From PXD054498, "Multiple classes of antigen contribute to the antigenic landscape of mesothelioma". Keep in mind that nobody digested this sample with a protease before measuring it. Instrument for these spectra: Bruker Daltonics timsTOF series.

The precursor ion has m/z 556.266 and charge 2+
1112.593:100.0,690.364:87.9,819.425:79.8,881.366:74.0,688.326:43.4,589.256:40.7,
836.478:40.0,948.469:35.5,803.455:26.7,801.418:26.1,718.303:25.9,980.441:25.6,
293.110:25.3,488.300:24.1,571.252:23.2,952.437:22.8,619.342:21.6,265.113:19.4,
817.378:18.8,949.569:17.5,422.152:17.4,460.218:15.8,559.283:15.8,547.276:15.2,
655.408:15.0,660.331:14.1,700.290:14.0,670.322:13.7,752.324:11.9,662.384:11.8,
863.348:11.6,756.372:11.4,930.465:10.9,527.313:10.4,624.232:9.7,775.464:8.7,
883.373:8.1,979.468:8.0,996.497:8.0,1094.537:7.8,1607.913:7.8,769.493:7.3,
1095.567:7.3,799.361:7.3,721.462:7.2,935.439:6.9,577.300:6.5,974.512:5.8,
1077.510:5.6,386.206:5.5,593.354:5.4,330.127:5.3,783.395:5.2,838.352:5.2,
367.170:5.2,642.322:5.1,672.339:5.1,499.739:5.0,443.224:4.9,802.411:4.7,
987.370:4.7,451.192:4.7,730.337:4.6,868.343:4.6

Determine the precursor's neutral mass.
Computed: 1110.517 Da. Method: (m/z − 1.00728) × 2.

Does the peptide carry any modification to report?
No.

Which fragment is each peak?
488.300 [y4+], 619.342 [y5+ +M], 690.364 [y6+ +A], 819.425 [y7+ +E], 948.469 [y8+ +E], 293.110 [b2+ +YE], 422.152 [b3+ +E], 624.232 [b5+ +AM], 752.324 [b6+ +K], 881.366 [b7+ +E], 980.441 [b8+ +V], 801.418 [y7-H2O+], 802.411 [y7-NH3+], 930.465 [y8-H2O+], 863.348 [b7-H2O+], 265.113 [a2+], 952.437 [a8+], 547.276 [precursor-H2O++], 330.127 [EEA internal], 460.218 [EAMK internal]

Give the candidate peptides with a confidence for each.
* YEEAMKEVL (prob. 99%)
Looks chimeric with: YLDKGILKY, charge 2, m/z 556.82; its peaks: 577.300 [b5+], 593.354 [y5+], 721.462 [y6+], 803.455 [b7+], 836.478 [y7+], 949.569 [y8+]